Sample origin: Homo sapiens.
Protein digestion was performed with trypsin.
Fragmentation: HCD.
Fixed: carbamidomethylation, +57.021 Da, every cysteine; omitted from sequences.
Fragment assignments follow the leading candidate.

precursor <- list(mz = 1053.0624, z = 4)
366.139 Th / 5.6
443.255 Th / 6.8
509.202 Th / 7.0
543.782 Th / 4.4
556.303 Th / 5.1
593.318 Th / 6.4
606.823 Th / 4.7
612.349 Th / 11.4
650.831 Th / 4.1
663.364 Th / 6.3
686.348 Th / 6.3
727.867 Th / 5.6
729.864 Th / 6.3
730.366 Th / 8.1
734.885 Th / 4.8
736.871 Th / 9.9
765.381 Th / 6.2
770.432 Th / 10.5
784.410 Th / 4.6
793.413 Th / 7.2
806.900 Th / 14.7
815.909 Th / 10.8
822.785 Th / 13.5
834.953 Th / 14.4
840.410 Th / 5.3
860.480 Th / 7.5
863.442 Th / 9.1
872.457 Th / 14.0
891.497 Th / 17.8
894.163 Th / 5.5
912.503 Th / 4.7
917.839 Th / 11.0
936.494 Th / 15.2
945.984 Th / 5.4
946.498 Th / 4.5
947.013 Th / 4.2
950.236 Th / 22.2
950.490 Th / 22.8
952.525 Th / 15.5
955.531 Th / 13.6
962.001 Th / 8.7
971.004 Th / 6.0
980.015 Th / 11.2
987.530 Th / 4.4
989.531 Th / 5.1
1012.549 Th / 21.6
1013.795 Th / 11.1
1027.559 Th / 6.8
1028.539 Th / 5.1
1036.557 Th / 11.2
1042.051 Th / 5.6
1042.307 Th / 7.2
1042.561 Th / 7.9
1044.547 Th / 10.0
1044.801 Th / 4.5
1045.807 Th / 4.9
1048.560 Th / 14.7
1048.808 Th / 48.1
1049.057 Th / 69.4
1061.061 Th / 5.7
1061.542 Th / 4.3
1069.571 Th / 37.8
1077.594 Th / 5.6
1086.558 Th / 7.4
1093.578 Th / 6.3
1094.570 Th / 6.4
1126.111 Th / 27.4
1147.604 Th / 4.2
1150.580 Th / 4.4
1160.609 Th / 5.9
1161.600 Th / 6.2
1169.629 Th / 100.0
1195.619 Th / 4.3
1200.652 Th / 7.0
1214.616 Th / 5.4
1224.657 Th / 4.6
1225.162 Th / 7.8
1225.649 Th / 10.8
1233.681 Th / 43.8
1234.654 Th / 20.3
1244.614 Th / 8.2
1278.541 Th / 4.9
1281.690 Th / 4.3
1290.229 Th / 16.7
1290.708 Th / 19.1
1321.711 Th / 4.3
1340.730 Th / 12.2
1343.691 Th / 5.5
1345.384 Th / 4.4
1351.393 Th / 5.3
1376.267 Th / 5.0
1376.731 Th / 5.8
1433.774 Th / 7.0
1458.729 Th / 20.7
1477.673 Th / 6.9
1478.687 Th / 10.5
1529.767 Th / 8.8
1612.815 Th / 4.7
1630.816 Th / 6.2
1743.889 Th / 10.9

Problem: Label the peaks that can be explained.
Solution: y(8) 2+ (443.26) | y(10) 2+ (556.30) | y(11) 2+ (606.82) | y(12) 2+ (663.36) | y(14) 2+ (770.43) | y(15) 2+ (834.95) | y(16) 2+ (891.50) | y(17) 2+ (955.53) | y(18) 2+ (1012.55) | y(19) 2+ (1069.57) | y(20) 2+ (1126.11) | y(21) 2+ (1169.63) | y(22) 2+ (1233.68) | y(22) 3+ (822.79) | y(23) 2+ (1290.23) | y(23) 3+ (860.48) | y(24) 2+ (1340.73) | y(24) 3+ (894.16) | y(25) 2+ (1376.27) | y(25) 3+ (917.84) | y(26) 2+ (1433.77) | y(29) 3+ (1086.56) | b(6) (612.35) | b(9) (952.53) | b(11) (1244.61) | b(12) (1343.69) | b(13) (1458.73) | b(13) 2+ (729.86) | b(14) (1529.77) | b(14) 2+ (765.38) | b(15) (1630.82) | b(15) 2+ (815.91) | b(16) (1743.89) | b(16) 2+ (872.46) | b(17) 2+ (936.49) | b(18) 2+ (980.02) | b(19) 2+ (1036.56) | b(20) 2+ (1093.58) | b(21) 2+ (1150.58) | b(22) 2+ (1214.62) | y(10)-NH3 (1094.57) | y(11)-NH3 (1195.62) | y(17)-NH3 2+ (947.01) | y(19)-NH3 2+ (1061.06) | y(21)-H2O 2+ (1160.61) | y(22)-H2O 2+ (1224.66) | y(22)-NH3 2+ (1225.16) | y(23)-NH3 2+ (1281.69) | b(15)-H2O (1612.82) | b(15)-H2O 2+ (806.90) | b(16)-H2O 2+ (863.44) | b(18)-H2O 2+ (971.00) | b(19)-H2O 2+ (1027.56) | precursor-H2O 4+ (1048.56) | precursor-NH3 4+ (1048.81) | b(13) 2+ isotope (730.37) | precursor-NH3 4+ isotope (1049.06)

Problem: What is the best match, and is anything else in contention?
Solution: SAPSLRPKDYEVDATLKSLNNQIETLLTPEGSRKNPAR, 99%

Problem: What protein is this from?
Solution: Collagen alpha-2(I) chain (COL1A2, P08123), residues 1124 to 1161.

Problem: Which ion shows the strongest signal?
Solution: The signal at m/z 1169.629 corresponds to y(21) 2+, namely the last 21 residues (SLNNQIETLLTPEGSRKNPAR), charge 2+.

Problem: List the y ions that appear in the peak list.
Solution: y8, y10, y11, y12, y14, y15, y16, y17, y18, y19, y20, y21, y22, y23, y24, y25, y26 and y29.

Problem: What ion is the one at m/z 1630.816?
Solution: For m/z 1630.816, the assignment is b(15): the first 15 residues (SAPSLRPKDYEVDAT), charge 1+.